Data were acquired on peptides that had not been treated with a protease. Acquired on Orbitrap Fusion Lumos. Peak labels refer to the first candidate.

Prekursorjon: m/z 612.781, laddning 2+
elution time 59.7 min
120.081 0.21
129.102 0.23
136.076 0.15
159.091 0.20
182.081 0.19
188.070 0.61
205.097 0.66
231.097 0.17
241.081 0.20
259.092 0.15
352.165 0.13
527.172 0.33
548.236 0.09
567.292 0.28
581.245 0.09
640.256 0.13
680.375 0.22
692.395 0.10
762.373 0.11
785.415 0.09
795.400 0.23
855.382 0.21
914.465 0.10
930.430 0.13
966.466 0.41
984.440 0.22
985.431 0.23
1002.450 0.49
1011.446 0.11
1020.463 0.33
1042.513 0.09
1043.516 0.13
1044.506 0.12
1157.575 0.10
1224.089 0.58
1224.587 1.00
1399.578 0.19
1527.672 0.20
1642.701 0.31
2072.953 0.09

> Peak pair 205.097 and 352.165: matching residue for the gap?
gap=147.068; residue=phenylalanine (F); residue mass=147.068

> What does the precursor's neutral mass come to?
The m/z less the proton mass (1.00728), all multiplied by 2, is 1223.547 Da.

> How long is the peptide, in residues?
10 residues in total.

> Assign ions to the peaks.
y1 +W = 205.097; y2 +F = 352.165; y4 +KS = 567.292; y5 +L = 680.375; y6 +D = 795.400; y8 +GN = 966.466; b2 +EE = 259.092; b9 = 1020.463; b2-H2O = 241.081; b5-H2O = 527.172; b6-H2O = 640.256; b8-H2O = 855.382; b9-H2O = 1002.450; a2 = 231.097; imm(F) = 120.081; imm(W) = 159.091

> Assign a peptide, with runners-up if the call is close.
EEGNDLKSFW (confidence 99%)

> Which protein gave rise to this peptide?
Jerky protein homolog-like (JRKL, Q9Y4A0), residues 348 to 357.